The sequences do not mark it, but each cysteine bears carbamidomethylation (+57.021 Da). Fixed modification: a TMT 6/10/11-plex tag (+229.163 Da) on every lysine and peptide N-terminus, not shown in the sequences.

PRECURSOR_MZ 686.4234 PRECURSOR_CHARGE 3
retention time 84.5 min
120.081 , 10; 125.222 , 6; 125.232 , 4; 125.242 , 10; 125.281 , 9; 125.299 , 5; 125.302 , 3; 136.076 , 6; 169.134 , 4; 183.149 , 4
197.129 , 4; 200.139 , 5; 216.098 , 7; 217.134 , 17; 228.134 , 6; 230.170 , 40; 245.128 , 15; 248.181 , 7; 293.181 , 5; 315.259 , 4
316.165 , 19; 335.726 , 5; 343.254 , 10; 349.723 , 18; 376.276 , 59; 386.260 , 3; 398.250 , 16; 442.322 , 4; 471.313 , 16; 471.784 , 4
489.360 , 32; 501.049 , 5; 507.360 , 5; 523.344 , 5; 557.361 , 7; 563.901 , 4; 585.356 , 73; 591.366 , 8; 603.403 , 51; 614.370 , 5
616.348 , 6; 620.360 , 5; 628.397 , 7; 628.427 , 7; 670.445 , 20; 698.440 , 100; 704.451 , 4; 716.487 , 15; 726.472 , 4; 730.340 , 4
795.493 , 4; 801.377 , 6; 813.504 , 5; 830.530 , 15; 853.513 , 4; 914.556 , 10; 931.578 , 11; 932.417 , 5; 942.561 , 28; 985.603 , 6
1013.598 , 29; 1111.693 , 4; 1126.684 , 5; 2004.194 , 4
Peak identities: y1 (376.276), y2 (489.360), y3 (603.403), y4 (716.487), y5 (830.530), y6 (931.578), b1 (343.254), b2 (471.313), b3 (585.356), b4 (698.440), b5 (795.493), b6 (942.561), b7 (1013.598), b8 (1126.684), y5-17 (813.504), y6-17 (914.556), a1 (315.259), a3 (557.361), a4 (670.445), a7 (985.603), internal-NL-28 (200.139), internal-TN (216.098), internal-PF-28 (217.134), internal-NL (228.134), internal-PF (245.128), internal-PFA (316.165), imm. F (120.081), intact tag (230.170)
Leading candidate: LQNLPFALTNLNLK (prob. 0.99)
PTMs: only the fixed ones; Elemental formula: C90[13C]8H163N21[15N]2O24; Precursor error: +1.6 ppm; Matched intensity: 75%; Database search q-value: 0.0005; From protein: Scribble planar cell polarity protein (SCRIB, A0A8C5BKM5); Protein positions: 362-375; Species: Gadus morhua; Residues the ladder does not order: none

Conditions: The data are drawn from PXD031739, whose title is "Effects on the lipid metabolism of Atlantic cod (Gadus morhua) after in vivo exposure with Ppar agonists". The sample analysed here came from Gadus morhua. Recorded for this sample: material: liver. The peptides come from proteins digested with trypsin. Acquisition: HCD on Q Exactive.